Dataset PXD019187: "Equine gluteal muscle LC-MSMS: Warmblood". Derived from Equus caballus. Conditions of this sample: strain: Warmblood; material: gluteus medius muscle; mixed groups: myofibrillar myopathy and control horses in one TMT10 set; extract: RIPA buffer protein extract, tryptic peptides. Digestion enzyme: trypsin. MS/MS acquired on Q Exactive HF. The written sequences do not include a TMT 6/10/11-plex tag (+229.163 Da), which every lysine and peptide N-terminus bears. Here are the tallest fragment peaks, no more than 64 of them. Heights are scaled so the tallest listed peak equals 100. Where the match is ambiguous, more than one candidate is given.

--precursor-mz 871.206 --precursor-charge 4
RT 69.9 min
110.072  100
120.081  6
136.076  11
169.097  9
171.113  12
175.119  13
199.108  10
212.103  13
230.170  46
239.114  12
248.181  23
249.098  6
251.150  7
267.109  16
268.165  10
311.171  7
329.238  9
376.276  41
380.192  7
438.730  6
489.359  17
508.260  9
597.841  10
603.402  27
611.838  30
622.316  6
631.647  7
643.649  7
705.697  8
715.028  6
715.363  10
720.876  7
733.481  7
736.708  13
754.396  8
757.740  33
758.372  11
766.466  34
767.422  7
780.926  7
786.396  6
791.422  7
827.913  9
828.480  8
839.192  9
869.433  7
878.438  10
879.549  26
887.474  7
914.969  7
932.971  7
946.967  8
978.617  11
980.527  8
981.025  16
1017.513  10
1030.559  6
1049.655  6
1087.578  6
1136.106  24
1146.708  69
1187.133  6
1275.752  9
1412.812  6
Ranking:
#1 YDKIEDM[+15.9949]AMM[+15.9949]THLHEPAVLYNLK [moderate, 80%]
#2 YDKIEDM[+15.9949]AM[+15.9949]MTHLHEPAVLYNLK [very weak, 10%]
#3 YDKIEDMAM[+15.9949]M[+15.9949]THLHEPAVLYNLK [very weak, 5%]
Same sequence; the site is what is uncertain.
Ions assigned (top candidate): immonium H = 110.072, immonium Y = 136.076, int. PA = 169.097, int. AV = 171.113, cleaved tag = 230.170, int. TH = 239.114, int. HE-H2O = 249.098, int. HL = 251.150, int. HE = 267.109, int. PAV = 268.165, y1 = 376.276, int. LHE = 380.192, y2 = 489.359, b2 = 508.260, y3 = 603.402, b6^2 = 611.838, b8^2 = 720.876, y4 = 766.466, b9^2 = 786.396, y5 = 879.549, y7 = 1049.655, y8 = 1146.708, y9 = 1275.752, y10 = 1412.812